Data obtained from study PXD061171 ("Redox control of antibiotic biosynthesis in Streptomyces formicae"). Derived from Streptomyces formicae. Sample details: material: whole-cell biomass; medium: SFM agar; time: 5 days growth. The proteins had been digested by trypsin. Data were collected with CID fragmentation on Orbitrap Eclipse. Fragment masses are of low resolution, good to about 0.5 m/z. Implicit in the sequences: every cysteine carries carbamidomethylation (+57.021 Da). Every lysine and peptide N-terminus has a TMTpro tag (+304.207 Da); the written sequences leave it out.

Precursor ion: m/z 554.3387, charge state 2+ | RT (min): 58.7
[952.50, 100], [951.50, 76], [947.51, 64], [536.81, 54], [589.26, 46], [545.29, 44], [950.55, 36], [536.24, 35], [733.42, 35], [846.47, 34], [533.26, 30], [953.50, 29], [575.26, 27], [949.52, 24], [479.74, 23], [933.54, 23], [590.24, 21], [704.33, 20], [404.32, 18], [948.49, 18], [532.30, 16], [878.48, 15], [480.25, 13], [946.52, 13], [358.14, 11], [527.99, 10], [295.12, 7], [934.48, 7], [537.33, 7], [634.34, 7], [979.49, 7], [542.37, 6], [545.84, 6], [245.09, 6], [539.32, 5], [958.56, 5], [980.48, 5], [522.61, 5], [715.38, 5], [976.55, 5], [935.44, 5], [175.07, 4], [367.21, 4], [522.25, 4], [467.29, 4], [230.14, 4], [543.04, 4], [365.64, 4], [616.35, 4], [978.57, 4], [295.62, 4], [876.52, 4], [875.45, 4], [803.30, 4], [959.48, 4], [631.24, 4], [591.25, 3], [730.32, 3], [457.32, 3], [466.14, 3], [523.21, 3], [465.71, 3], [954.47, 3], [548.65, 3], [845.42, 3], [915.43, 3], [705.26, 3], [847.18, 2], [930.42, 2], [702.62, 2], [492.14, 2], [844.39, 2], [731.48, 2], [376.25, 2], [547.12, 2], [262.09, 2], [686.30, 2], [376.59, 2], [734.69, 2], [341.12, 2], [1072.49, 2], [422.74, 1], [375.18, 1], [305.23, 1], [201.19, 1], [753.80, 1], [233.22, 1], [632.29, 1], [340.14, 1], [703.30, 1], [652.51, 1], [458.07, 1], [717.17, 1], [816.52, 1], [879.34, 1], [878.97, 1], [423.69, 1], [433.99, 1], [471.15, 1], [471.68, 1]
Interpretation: VETVLSR (99%)
Molecular formula: C42[13C]7H87N11[15N]2O15
Calculated monoisotopic mass: 1106.6620 Da
Mass error: +0.8 ppm
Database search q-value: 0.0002
What each peak is: 175.07 y1, 245.09 y2-NH3, 358.14 y3-NH3, 404.32 b1, 457.32 y4-NH3, 533.26 b2, 545.29 p-H2O^2, 575.26 y5, 616.35 b3-H2O, 634.34 b3, 704.33 y6, 705.26 y6 13C, 715.38 b4-H2O, 733.42 b4, 846.47 b5, 915.43 b6-H2O, 933.54 b6, 934.48 b6 13C